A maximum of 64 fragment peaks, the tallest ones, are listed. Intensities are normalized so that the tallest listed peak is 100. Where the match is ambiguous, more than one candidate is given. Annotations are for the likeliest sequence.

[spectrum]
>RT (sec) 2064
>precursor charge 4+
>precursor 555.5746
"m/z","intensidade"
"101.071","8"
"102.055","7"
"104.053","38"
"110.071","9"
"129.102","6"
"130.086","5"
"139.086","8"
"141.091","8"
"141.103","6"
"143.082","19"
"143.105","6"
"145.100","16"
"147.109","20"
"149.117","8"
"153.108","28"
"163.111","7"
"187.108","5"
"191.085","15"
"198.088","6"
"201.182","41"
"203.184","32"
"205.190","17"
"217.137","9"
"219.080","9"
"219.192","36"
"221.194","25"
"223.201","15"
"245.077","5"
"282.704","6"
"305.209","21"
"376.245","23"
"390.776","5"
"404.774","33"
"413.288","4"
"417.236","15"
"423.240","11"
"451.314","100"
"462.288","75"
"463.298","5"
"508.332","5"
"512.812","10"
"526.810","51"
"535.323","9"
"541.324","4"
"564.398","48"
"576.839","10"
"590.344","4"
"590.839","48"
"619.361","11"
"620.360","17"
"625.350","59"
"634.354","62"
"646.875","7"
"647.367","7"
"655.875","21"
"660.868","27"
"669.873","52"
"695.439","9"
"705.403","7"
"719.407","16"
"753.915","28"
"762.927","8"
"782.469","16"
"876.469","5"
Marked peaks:
451.314 y1 +K[+304.2054]
564.398 y2 +L
282.704 y2++
695.439 y3 +M
782.469 y4 +S
376.245 b1 +[+304.2054]-A
404.774 b2++ +K[+304.2054]
462.288 b3++ +D
526.810 b4++ +E
590.839 b5++ +Q
634.354 b6++ +S
669.873 b7++ +A
719.407 b8++ +V
762.927 b9++ +S
625.350 b6-H2O++
660.868 b7-H2O++
753.915 b9-H2O++
876.469 b11-NH3++
187.108 internal VS
191.085 internal SM-CO
219.080 internal SM
245.077 internal DE
101.071 imm Q
102.055 imm E
104.053 imm M
305.209 cleaved tag
Top hit: [+304.2054]-AK[+304.2054]DEQSAVSMLK[+304.2054] - confident
Theoretical neutral mass: 2218.2759 Da
Intensity explained: 62%
Protein: Spectrin beta chain (SPTBN1, A0A8C2XT25)
Position in protein: 1657-1668

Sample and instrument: The sample was prepared from Capra hircus. Conditions of this sample: strain: Anhui white goat; material: ovary; itraq mix: prepubertal and pubertal ovaries. Proteins were digested with trypsin. Data acquired on Q Exactive HF.